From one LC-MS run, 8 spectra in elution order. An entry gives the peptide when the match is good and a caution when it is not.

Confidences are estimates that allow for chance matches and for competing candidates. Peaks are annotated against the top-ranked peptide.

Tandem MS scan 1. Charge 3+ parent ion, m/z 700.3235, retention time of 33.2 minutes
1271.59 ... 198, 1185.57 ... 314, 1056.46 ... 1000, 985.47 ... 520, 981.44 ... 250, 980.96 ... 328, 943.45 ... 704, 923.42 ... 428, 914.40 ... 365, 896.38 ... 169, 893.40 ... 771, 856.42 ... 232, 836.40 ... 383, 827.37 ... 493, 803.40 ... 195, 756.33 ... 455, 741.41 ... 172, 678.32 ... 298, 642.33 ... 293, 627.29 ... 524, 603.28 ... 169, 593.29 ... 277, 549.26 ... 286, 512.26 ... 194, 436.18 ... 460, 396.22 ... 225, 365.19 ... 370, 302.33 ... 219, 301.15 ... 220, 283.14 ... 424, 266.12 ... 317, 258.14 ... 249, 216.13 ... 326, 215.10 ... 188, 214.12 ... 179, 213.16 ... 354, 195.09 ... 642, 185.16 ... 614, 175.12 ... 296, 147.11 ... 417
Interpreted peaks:
147.11 y1
195.09 b2
216.13 int(SK)
258.14 y2-H2O
266.12 b3
365.19 b4
436.18 y3
512.26 b5
549.26 y4
603.28 b11++
627.29 b6
678.32 y5
756.33 b7
827.37 b8
893.40 y7
896.38 b9-H2O
914.40 b9
943.45 y16-H2O++
980.96 y17++
1056.46 y8
1271.59 y10
Likeliest peptide: HGAVFDEASKYSQELC[Carbamidomethyl]EK at M+1
Certainty: 99%
Formula: C90H136N24O32S; Cleavages seen: 15 of 17

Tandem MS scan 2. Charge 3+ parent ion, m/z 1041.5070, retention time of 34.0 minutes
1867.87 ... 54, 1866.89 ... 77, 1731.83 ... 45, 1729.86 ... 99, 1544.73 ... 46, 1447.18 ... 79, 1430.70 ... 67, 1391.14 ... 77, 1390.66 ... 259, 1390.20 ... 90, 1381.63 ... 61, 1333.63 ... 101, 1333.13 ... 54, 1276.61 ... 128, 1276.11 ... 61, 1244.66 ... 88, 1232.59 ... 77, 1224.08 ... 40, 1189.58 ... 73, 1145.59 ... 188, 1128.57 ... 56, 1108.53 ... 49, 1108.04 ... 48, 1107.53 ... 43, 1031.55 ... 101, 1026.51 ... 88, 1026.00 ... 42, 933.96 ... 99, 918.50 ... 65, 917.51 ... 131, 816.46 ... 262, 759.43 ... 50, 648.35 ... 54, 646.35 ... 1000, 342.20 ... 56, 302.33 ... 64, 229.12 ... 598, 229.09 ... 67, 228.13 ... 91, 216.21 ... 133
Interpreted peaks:
228.13 int(IN)
229.09 int(NN)
229.12 b2
342.20 b3
646.35 y6
759.43 y7
816.46 y8
917.51 y9
933.96 y18++
1026.00 y20++
1026.51 y20++ 13C
1031.55 y10
1107.53 y21++
1128.57 y11-NH3
1145.59 y11
1224.08 y23-NH3++
1232.59 y23++
1244.66 y12
1276.11 y24++
1276.61 y24++ 13C
1333.13 y25++
1333.63 y25++ 13C
1381.63 y26-NH3++
1430.70 y14
1729.86 y17
1866.89 y18
Likeliest peptide: VEINNSSYYAIHGQNGEVNNTGIPTTTAR at M+2
Certainty: 65%
Lower-ranked matches: VEIN[Deamidated]NSSYYAIHGQNGEVNNTGIPTTTAR at M+1 (20%); VEINN[Deamidated]SSYYAIHGQNGEVNNTGIPTTTAR at M+1 (10%)
Deamidation and a 13C precursor both add about 1 Da.

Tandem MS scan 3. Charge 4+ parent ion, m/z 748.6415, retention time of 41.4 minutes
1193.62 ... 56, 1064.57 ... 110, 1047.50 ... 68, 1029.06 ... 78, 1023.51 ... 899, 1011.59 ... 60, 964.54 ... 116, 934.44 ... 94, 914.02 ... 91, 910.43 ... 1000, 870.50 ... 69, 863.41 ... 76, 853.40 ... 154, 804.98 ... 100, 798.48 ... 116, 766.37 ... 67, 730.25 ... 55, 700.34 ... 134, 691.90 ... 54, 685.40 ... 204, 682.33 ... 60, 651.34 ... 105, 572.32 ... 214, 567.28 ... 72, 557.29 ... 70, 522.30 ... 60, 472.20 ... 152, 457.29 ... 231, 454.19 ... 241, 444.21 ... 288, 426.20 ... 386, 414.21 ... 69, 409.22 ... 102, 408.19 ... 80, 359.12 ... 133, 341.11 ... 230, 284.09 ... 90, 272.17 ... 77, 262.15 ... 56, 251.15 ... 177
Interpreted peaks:
251.15 b2
272.17 y2
414.21 b3
457.29 y4
572.32 y5
682.33 b6-H2O
685.40 y6
691.90 y12++
700.34 b6
798.48 y7
804.98 y14++
863.41 b7
870.50 y15++
914.02 y16++
934.44 b8
964.54 y17++
1011.59 y9
1029.06 y18++
1047.50 b18++
1064.57 y19++
Likeliest peptide: LHYANTYAETSMILQDKNVLIDGKPR at M+1
Certainty: 99%
Formula: C132H212N36O41S; Cleavages seen: 17 of 25

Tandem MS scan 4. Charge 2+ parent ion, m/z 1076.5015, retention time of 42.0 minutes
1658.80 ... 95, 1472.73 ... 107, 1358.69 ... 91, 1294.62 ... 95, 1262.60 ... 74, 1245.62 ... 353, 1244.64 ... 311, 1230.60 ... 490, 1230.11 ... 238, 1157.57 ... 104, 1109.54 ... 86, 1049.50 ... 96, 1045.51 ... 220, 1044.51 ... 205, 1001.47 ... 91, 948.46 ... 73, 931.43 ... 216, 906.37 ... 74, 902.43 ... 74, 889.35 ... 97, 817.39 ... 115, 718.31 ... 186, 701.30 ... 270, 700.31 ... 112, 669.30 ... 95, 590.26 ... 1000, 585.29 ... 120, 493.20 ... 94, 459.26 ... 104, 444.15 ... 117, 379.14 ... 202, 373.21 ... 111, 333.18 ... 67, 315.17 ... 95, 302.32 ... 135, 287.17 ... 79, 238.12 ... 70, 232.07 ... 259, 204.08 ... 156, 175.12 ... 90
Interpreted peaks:
204.08 a2
232.07 b2
315.17 y3-H2O
333.18 y3
379.14 b3
444.15 int(PC[Carbamidomethyl]AD)
493.20 b4
590.26 y5
700.31 y6-H2O
701.30 y6-NH3
718.31 y6
817.39 y7
889.35 b8-NH3
906.37 b8
1045.51 y9
1245.62 y11
1358.69 y12
1472.73 y13
1658.80 b15
Likeliest peptide: C[Carbamidomethyl]AFNGENISIIN[Deamidated]VQPC[Carbamidomethyl]ADK at M+1
Certainty: 50%
Lower-ranked matches: C[Carbamidomethyl]AFNGEN[Deamidated]ISIINVQPC[Carbamidomethyl]ADK at M+1 (35%); C[Carbamidomethyl]AFNGENISIINVQPC[Carbamidomethyl]ADK at M+2 (5%)
Deamidation and a 13C precursor both add about 1 Da.

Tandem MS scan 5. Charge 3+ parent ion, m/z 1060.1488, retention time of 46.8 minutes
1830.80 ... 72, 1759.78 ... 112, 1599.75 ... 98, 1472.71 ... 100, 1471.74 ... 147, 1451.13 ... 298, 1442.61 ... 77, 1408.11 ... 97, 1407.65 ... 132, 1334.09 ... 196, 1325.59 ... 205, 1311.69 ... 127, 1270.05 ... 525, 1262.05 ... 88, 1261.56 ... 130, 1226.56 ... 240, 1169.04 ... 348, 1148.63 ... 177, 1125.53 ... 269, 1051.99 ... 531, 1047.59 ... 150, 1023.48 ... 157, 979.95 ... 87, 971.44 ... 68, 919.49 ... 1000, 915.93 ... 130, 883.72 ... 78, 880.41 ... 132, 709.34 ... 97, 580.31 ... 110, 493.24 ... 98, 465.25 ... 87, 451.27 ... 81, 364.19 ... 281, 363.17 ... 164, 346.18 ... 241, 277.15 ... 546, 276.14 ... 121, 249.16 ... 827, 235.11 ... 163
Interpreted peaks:
235.11 int(SF)
249.16 a2
276.14 int(FQ)
277.15 b2
346.18 b3-H2O
363.17 int(SFQ)
364.19 b3
451.27 y3
493.24 b4-H2O
580.31 y4
709.34 y5
880.41 y13++
915.93 y14++
919.49 y7
971.44 y15-NH3++
979.95 y15++
1023.48 y16++
1047.59 y8
1051.99 y17++
1125.53 y18++
1148.63 y9
1169.04 y19++
1226.56 y20++
1261.56 y21-NH3++
1270.05 y21++
1311.69 y10
1325.59 y22-NH3++
1334.09 y22++
1407.65 y23++
1442.61 y24-NH3++
1451.13 y24++
1471.74 y11
1599.75 y12
1759.78 y13
Likeliest peptide: YLSFQSDSFGSQAC[Carbamidomethyl]QC[Carbamidomethyl]YTKPIEELYR at M+1
Certainty: 99%
Formula: C140H205N35O46S2; Cleavages seen: 21 of 25

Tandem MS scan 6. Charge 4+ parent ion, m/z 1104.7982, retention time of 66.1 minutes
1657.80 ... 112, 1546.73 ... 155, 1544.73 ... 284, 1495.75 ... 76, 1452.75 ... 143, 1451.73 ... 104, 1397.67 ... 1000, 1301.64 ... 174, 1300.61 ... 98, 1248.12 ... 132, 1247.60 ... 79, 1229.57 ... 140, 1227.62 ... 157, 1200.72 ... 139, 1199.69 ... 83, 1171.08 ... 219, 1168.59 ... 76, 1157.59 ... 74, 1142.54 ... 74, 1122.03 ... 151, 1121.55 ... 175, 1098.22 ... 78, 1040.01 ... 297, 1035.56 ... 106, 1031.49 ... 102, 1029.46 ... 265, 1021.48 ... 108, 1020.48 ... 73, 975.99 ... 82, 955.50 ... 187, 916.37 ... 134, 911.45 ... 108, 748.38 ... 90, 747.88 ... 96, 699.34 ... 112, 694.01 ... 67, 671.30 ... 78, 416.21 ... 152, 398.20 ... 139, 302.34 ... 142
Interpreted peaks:
398.20 b4-H2O
416.21 b4
671.30 y5
699.34 y12++
911.45 b18-NH3++
916.37 y7
955.50 b19++
1029.46 y8
1142.54 y9
1229.57 y10
1247.60 b24++
1300.61 y11
1397.67 y12
1544.73 y13
1657.80 y14
Likeliest peptide: SVTQPPPSINQPSLHPSAAPTEQEYVIFPASIINMYMAMR at M+3
Certainty: 70%
Lower-ranked matches: SVTQPPPSIN[Deamidated]QPSLHPSAAPTEQEYVIFPASIINMYMAMR at M+2 (10%)
Deamidation and a 13C precursor both add about 1 Da.

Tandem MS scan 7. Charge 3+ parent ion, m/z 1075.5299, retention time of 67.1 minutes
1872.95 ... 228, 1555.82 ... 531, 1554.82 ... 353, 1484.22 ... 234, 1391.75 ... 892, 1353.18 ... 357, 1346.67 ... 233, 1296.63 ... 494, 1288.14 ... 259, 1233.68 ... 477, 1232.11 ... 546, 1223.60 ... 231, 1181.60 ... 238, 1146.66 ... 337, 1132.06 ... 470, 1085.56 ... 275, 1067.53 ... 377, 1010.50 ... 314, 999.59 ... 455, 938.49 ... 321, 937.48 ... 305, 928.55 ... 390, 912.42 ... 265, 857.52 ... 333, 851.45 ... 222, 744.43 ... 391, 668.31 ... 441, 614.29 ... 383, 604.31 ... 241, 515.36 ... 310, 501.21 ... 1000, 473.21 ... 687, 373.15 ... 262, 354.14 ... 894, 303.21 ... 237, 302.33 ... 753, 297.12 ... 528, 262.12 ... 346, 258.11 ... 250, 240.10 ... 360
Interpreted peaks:
240.10 b2-H2O
258.11 b2
262.12 int(NF)
297.12 b3-H2O
303.21 y2
354.14 b4-H2O
501.21 b5-H2O
515.36 y4
614.29 b6-H2O
744.43 y6
851.45 y15++
857.52 y7
928.55 y8
999.59 y9
1010.50 y18++
1067.53 y19++
1132.06 y20++
1146.66 y10
1181.60 y21++
1223.60 y22-NH3++
1232.11 y22++
1233.68 y11
1288.14 y23-NH3++
1296.63 y23++
1353.18 y24++
1391.75 y13
1554.82 y14
1555.82 y14 13C
1872.95 y17
Likeliest peptide: EQGGFLETVENFGNFYGTSFAAINDVLKR at M+1
Certainty: 99%
Formula: C146H215N37O46; Cleavages seen: 20 of 28

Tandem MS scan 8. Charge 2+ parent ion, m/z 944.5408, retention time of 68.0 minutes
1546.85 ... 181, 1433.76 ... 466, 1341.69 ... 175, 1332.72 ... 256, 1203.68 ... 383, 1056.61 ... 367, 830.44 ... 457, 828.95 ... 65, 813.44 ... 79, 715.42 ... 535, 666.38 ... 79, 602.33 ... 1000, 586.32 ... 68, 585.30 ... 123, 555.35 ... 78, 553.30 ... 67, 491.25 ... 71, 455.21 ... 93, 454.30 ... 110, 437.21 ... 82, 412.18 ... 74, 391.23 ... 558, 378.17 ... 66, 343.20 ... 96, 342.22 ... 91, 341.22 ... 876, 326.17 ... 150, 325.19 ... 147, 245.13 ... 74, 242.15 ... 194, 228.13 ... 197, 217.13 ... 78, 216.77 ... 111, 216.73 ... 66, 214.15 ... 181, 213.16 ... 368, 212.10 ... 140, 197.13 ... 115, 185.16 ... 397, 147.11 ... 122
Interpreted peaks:
147.11 y1
185.16 a2
212.10 int(PN)
213.16 b2
214.15 int(QL-CO)
217.13 int(PF-CO)
228.13 int(VQ)
242.15 int(QL)
245.13 int(PF)
325.19 int(LPN)
326.17 int(DLP)
341.22 b3
343.20 int(QLT)
378.17 int(TEF)
391.23 y3
454.30 b4
491.25 int(LTEF)
555.35 b5
585.30 y5-NH3
602.33 y5
666.38 b6-H2O
715.42 y6
828.95 y14-H2O++
830.44 y7
1056.61 y9
1203.68 y10
1332.72 y11
1433.76 y12
1546.85 y13
Likeliest peptide: LVQLTEFLIDLPNPFK at M+1
Certainty: 99%
Formula: C91H143N19O24; Cleavages seen: 11 of 15

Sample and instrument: The sample under study is from Giardia duodenalis assemblage B. Trophozoite pellets lysed in 8 M urea, reduced, alkylated, acetone precipitated, trypsin digested; 500 ng injected in triplicate on EASY-nLC 1000 C18 60 min gradient, Q Exactive HF, top-15 data-dependent acquisition. Sample details: strain: WBC6; material: trophozoites; genotype: wild type (untransfected); medium: modified TYI-S-33. Proteolytic enzyme: trypsin. Measured on Q Exactive HF (HCD).